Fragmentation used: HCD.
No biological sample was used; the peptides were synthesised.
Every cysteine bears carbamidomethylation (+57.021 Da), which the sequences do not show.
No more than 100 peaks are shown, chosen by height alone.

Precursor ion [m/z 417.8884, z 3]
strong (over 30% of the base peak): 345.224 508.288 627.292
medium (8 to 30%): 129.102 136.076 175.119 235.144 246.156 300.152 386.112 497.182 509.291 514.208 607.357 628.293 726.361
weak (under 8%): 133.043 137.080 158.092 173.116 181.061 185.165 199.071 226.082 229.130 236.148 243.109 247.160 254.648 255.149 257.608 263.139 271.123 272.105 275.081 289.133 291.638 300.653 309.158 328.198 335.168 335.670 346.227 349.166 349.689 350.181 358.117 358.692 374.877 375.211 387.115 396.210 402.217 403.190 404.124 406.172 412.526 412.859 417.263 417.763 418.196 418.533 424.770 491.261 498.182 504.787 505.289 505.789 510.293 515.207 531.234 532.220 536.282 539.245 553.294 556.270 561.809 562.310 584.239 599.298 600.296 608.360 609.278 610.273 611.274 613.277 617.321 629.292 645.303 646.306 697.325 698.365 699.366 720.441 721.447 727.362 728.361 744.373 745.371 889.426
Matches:
1) ENCKIVYVAR - 0.99
Modified residues: only the fixed ones; Calculated mass: 1250.6441 Da; Precursor mass error: -0.6 ppm; Matched intensity: 82%
Peaks accounted for: 508.288 is y(4); 345.224 is y(3); 627.292 is b(5)-H2O; 136.076 is immonium Y; 509.291 is y(4) 13C; 246.156 is y(2); 607.357 is y(5); 514.208 is b(4)-H2O; 386.112 is b(3)-H2O; 628.293 is b(5)-H2O 13C; 175.119 is y(1); 726.361 is b(6)-H2O; 235.144 is internal VY-CO; 645.303 is b(5); 346.227 is y(3) 13C; 289.133 is internal CK; 608.360 is y(5) 13C; 504.787 is y(8)++; 229.130 is y(2)-NH3; 254.648 is y(4)++; 720.441 is y(6); 263.139 is internal VY; 727.362 is b(6)-H2O 13C; 226.082 is b(2)-H2O; 515.207 is b(4)-H2O 13C; 505.289 is y(8)++ 13C; 561.809 is y(9)++; 532.220 is b(4); 510.293 is y(4) 13C2; 646.306 is b(5) 13C; 491.261 is y(4)-NH3; 629.292 is b(5)-H2O 13C2; 721.447 is y(6) 13C; 257.608 is b(4)-H2O++; 133.043 is immonium C(cam); 387.115 is b(3)-H2O 13C; 137.080 is immonium Y 13C; 404.124 is b(3); 744.373 is b(6); 562.310 is y(9)++ 13C; 247.160 is y(2) 13C; 424.770 is y(7)++; 402.217 is internal CKI; 328.198 is y(3)-NH3; 158.092 is y(1)-NH3; 173.116 is y(3)++; 255.149 is y(4)++ 13C; 553.294 is y(9)-NH3++; 889.426 is b(7)-H2O; 375.211 is y(9)+++ 13C; 236.148 is internal VY-CO 13C; 374.877 is y(9)+++; 275.081 is internal NC; 505.789 is y(8)++ 13C2; 745.371 is b(6) 13C; 728.361 is b(6)-H2O 13C2